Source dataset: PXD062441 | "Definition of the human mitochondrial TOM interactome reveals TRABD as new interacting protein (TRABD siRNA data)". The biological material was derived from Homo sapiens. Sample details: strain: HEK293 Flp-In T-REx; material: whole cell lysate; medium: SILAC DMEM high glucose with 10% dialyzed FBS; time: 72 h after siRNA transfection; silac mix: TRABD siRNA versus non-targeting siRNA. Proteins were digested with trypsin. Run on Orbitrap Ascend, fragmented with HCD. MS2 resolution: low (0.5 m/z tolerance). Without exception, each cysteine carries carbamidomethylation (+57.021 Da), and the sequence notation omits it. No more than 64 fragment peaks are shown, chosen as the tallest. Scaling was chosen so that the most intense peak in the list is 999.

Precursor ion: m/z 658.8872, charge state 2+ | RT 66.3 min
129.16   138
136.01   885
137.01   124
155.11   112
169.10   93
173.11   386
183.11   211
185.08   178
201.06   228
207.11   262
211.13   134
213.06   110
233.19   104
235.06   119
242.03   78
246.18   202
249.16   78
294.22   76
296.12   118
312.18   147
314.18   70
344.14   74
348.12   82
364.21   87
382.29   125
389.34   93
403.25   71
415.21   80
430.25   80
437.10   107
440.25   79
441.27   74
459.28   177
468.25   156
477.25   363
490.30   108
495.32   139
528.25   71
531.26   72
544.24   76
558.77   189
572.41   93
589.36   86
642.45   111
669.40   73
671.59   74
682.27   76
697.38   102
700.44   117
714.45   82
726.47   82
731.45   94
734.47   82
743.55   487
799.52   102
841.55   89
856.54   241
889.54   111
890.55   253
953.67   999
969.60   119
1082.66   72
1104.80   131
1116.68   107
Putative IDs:
- SLYPLTFIQVK[Label:13C(6)15N(2)] (confidence 99%)
Modifications: a heavy SILAC label on K11; Elemental formula: C58[13C]6H101N11[15N]2O16; Calculated mass: 1315.7631 Da; Explained intensity: 48%; Bonds covered: 8 of 10; Protein: Beta-galactosidase (GLB1, P16278); Protein positions: 400-410; Organism: Homo sapiens
Peak identities:
* 155.11 = y1+
* 382.29 = y3+
* 495.32 = y4+
* 642.45 = y5+
* 743.55 = y6+
* 856.54 = y7+
* 953.67 = y8+
* 1116.68 = y9+
* 558.77 = y9++
* 201.06 = b2+
* 364.21 = b3+
* 726.47 = y6-NH3+
* 183.11 = b2-H2O+
* 173.11 = a2+
* 477.25 = y8++ or y4-H2O+
* 136.01 = Imm-Y